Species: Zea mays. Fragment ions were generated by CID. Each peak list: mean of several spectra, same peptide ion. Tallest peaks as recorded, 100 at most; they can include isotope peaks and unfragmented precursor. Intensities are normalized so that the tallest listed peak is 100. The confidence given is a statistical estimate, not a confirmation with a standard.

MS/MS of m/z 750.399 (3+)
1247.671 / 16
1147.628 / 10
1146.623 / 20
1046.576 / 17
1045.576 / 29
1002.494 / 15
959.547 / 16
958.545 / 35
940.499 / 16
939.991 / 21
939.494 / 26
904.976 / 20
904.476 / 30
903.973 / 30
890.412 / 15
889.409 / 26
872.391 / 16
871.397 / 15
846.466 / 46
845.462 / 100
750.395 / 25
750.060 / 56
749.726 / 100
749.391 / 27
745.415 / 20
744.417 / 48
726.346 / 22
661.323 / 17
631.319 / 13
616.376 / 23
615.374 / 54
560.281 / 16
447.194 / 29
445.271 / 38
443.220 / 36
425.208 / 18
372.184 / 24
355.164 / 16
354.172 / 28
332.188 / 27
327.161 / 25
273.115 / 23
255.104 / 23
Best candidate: ANSVAPWYITTSLTEGILANK
Confidence: 0.99
Could also be: n/a
Calculated monoisotopic mass: 2248.1739 Da
Share of listed intensity explained: 81%
Backbone bonds with an ion: 14 of 20
Order taken from the database: A1-S3, P6-W7, G16-I17, A19-K21
Peak identities: [(255.104, "b3-H2O"), (273.115, "b3"), (332.188, "y3"), (354.172, "b4-H2O"), (372.184, "b4"), (425.208, "b5-H2O"), (443.220, "b5"), (445.271, "y4"), (447.194, "int PWY"), (560.281, "int PWYI"), (615.374, "y6"), (616.376, "y6 isotope"), (661.323, "int PWYIT"), (726.346, "b7"), (744.417, "y7"), (745.415, "y7 isotope"), (750.395, "prec+++"), (845.462, "y8"), (846.466, "y8 isotope"), (871.397, "b8-H2O"), (872.391, "b8-NH3"), (889.409, "b8"), (890.412, "b8 isotope"), (903.973, "y16++"), (904.476, "y16++ isotope"), (904.976, "y16++ 2nd isotope"), (939.494, "y17++"), (939.991, "y17++ isotope"), (940.499, "y17++ 2nd isotope"), (958.545, "y9"), (959.547, "y9 isotope"), (1002.494, "b9"), (1045.576, "y10"), (1046.576, "y10 isotope"), (1146.623, "y11"), (1147.628, "y11 isotope"), (1247.671, "y12")]